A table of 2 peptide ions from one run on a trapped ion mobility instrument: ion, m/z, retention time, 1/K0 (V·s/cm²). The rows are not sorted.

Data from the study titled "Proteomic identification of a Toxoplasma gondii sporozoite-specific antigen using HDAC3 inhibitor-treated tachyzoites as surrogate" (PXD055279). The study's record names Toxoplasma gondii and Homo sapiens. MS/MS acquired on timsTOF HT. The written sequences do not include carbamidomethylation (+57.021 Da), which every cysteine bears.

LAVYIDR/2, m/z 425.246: 7.4 min, 1/K0 0.790
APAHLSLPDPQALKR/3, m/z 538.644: 8.7 min, 1/K0 0.841